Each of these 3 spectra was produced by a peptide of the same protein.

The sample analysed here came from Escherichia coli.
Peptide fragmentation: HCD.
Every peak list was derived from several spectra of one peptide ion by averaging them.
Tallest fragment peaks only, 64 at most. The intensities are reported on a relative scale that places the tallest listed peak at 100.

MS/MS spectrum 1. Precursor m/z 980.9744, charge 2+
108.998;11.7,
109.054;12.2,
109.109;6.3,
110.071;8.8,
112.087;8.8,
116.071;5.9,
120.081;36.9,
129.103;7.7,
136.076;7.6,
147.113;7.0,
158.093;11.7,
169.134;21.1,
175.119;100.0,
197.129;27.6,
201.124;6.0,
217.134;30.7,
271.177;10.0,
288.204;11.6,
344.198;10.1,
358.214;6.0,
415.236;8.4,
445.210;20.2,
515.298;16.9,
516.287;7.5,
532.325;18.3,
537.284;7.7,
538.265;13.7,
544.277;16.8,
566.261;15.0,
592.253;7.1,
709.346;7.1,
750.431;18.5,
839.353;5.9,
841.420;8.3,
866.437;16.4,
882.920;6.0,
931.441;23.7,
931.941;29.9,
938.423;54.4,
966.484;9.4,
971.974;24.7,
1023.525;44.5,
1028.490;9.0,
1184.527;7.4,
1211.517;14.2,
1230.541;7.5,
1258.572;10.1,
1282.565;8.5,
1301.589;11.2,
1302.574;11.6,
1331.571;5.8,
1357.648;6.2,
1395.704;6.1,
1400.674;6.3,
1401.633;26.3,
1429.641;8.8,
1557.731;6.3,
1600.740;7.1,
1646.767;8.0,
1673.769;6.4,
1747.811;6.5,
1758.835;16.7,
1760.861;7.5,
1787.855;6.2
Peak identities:
112.09 imm R-NH3
120.08 imm F
158.09 y1-NH3
169.13 a2
175.12 y1
197.13 b2
271.18 y2-NH3
288.20 y2
344.20 b3
358.21 int. PFL
415.24 b4
445.21 int. EAFP
515.30 y4-NH3
532.33 y4
538.27 a5
566.26 b5
750.43 y6
882.92 y16++
931.44 y17++
931.94 y17++ isotope
938.42 b9
971.97 p-H2O++
1023.53 y9
1211.52 b12
1282.57 b13
1395.70 y13
1401.63 a14
1429.64 b14
1600.74 y15-NH3
1673.77 b16
1747.81 y16-NH3
Leading candidate: VPFAEVASDGSEAFPFLR with a sodium ion in place of a proton (+21.982 Da) (unlocalised) - 0.99

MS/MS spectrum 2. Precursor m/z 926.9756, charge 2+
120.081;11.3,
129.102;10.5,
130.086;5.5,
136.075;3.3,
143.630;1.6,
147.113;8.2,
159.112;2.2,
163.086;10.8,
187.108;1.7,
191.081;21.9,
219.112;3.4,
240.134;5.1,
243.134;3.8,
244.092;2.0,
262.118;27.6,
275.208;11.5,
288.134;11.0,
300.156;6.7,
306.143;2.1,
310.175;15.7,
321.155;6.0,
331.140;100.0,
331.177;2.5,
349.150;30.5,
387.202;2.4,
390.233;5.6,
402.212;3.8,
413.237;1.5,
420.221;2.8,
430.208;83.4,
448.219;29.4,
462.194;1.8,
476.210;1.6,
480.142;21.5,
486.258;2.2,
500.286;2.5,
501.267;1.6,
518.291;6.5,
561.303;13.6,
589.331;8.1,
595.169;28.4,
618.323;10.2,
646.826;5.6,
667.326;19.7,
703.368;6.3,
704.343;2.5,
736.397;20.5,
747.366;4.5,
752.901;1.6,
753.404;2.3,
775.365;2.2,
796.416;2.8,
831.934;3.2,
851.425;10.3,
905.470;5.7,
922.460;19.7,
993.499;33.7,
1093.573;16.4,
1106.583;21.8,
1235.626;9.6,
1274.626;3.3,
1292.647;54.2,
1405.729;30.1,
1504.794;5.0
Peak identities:
120.08 imm F
129.10 y1-H2O
130.09 y1-NH3
147.11 y1
159.11 int. SV-CO
163.09 a1
187.11 int. SV
191.08 b1
219.11 int. FA
243.13 int. EI
244.09 int. QD
262.12 b2
275.21 y2
300.16 int. LGE
321.16 a3
331.14 b3-H2O
349.15 b3
390.23 y3
413.24 int. LGEI
420.22 a4
430.21 b4-H2O
448.22 b4
462.19 int. DFAQ
500.29 y4-H2O
501.27 y4-NH3
518.29 y4
561.30 b5
589.33 y5
618.32 b6
646.83 y12++
703.37 y13++
736.40 y6
747.37 b7
752.90 y14++
753.40 y14++ isotope
796.42 y15++
831.93 y16++
851.43 y7
922.46 y8
993.50 y9
1106.58 y10
1235.63 y11
1274.63 y12-H2O
1292.65 y12
1405.73 y13
1504.79 y14
Leading candidate: (+43.01)-FASVLGEIAADFAQDKK - 0.99

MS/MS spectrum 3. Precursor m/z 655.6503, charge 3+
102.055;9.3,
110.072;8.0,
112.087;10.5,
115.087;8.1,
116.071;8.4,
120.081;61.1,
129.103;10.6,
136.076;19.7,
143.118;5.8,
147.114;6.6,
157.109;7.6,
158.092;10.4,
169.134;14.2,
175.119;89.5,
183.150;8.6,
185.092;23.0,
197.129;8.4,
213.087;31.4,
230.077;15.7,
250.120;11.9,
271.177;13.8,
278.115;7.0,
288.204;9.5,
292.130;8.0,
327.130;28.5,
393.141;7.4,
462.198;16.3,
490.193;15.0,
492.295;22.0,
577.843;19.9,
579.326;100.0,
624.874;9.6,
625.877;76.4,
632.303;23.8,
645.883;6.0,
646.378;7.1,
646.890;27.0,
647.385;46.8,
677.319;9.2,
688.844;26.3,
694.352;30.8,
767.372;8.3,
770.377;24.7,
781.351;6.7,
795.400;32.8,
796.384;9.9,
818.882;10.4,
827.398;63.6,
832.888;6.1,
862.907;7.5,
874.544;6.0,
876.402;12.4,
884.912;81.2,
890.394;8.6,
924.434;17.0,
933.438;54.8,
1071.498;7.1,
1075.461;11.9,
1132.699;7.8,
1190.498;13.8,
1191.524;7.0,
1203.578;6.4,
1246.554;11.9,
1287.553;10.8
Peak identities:
102.06 imm E
112.09 imm R-NH3
120.08 imm F
136.08 imm Y
157.11 y1-H2O
158.09 y1-NH3
169.13 a2
175.12 y1
197.13 b2
250.12 int. NY-CO
271.18 y2-NH3
278.12 int. NY
288.20 y2
292.13 int. SGF
492.30 y4
579.33 y5
694.35 y6
781.35 b7
795.40 y7
884.91 y15++
933.44 y16++
Leading candidate: VPDNYIGLFETDSGFLR plus a sodium ion in place of a proton (+21.982 Da), site not determined - 0.99

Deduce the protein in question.
N-methyl-L-tryptophan oxidase (solA, P40874).

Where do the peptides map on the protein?
VPDNYIGLFETDSGFLR (131-147), VPFAEVASDGSEAFPFLR (276-293), FASVLGEIAADFAQDKK (342-358).

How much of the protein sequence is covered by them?
The peptides include 52 of the 372 residues of the protein (14%).